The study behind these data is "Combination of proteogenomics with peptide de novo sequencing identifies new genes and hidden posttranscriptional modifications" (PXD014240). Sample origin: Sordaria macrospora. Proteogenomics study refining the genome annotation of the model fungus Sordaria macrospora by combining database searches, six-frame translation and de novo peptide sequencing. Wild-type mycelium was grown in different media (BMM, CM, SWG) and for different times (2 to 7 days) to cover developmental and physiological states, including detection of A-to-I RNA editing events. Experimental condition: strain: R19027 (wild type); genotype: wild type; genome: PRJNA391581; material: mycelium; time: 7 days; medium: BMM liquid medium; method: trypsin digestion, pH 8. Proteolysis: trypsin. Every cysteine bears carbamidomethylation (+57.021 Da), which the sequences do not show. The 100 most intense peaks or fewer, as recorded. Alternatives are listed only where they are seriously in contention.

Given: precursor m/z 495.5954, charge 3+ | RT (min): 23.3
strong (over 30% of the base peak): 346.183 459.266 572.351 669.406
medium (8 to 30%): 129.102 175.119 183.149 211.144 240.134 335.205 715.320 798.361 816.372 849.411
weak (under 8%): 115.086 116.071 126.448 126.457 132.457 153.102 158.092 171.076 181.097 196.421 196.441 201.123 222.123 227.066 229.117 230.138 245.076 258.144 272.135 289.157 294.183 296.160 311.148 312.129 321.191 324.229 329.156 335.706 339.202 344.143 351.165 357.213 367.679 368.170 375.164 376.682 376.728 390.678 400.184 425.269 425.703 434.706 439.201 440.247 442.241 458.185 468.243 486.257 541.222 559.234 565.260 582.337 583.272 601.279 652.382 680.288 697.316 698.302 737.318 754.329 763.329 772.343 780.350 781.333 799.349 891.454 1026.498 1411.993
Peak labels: y1 +R = 175.119, y2 +N = 289.157, y3 +G = 346.183, y4 +L = 459.266, y4++ = 230.138, y5 +I = 572.351, y6 +P = 669.406, y6++ = 335.205, b2 +EK = 258.144, b3 +V = 357.213, b4 +E = 486.257, b5 +D = 601.279, b6 +N = 715.320, b7 +T = 816.372, b9 +PI = 1026.498, y1-NH3 = 158.092, y2-NH3 = 272.135, y3-NH3 = 329.156, y4-NH3 = 442.241, y6-NH3 = 652.382, y7-H2O++ = 376.728, b2-H2O = 240.134, b3-H2O = 339.202, b4-H2O = 468.243, b5-H2O = 583.272, b6-H2O = 697.316, b6-NH3 = 698.302, b7-H2O = 798.361, b7-NH3 = 799.349, int PI-CO = 183.149, int VE-CO = 201.123, int PI = 211.144, int ED-H2O = 227.066, int VE = 229.117, int ED = 245.076, int PIL = 324.229, int VED = 344.143, int VEDN = 458.185, y6++ isotope = 335.706
Proposed peptides: {"EKVEDNTPILGNR": "99%"}
Mods: none | Formula: C62H105N19O23 | Order taken from the database: E1-K2